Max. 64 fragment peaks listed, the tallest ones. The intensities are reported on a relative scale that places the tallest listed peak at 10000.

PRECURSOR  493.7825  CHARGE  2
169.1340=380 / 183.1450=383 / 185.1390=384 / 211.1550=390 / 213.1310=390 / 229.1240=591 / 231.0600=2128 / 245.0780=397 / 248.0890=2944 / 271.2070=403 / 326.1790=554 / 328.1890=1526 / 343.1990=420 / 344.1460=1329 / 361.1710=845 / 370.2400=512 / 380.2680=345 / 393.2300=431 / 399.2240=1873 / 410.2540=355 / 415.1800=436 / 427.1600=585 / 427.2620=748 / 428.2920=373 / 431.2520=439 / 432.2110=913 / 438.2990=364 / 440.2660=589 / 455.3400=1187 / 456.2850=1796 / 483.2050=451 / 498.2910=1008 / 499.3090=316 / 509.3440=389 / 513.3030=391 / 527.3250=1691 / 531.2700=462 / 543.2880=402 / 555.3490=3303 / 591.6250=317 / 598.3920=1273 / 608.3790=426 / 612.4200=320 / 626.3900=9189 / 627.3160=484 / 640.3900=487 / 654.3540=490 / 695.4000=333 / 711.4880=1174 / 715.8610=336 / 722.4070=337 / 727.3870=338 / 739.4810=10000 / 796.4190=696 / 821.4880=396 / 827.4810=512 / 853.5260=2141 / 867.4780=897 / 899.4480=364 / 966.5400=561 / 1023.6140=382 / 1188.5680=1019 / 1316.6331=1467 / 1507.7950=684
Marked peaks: y2 +ND = 248.0890, y3 +I = 361.1710, y4 +A = 432.2110, y5 +V = 531.2700, b3 +KVD = 343.1990, b4 +I = 456.2850, b5 +V = 555.3490, b6 +A = 626.3900, b7 +I = 739.4810, b7^2+ = 370.2400, b8 +N = 853.5260, b8^2+ = 427.2620, y2-17 = 231.0600, y3-17 = 344.1460, y4-17 = 415.1800, b3-17 = 326.1790, b6-18 = 608.3790, a4 = 428.2920, a6 = 598.3920, a7 = 711.4880, int. DI = 229.1240, int. VDI = 328.1890, int. DIVA = 399.2240
Best candidate: KVDIVAIND (98%)
Formula: C43H75N11O15 | Calculated monoisotopic mass: 985.5444 Da | Intensity explained: 67% | Taxon: Homo sapiens

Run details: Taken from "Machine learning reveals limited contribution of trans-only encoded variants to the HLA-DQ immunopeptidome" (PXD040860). Species of origin: Homo sapiens. HLA-DQ affinity purification with SPVL3 antibody from cell pellets, acid elution, offline C18 RP-HPLC fractionation at pH 2 (2-min fractions), with iRT peptides added; nanoLC C18 gradient, TripleTOF 5600, positive mode IDA with CID. Sample conditions: run type: fraction series; strain: IHW09063; material: HLA-homozygous B lymphoblastoid cells; medium: RPMI with 15% fetal bovine serum and sodium pyruvate; extract: HLA-DQ-bound peptides (SPVL3 antibody affinity eluate); fraction: RP-HPLC fraction 19. The peptides were measured without protease digestion. The instrument was TripleTOF 5600.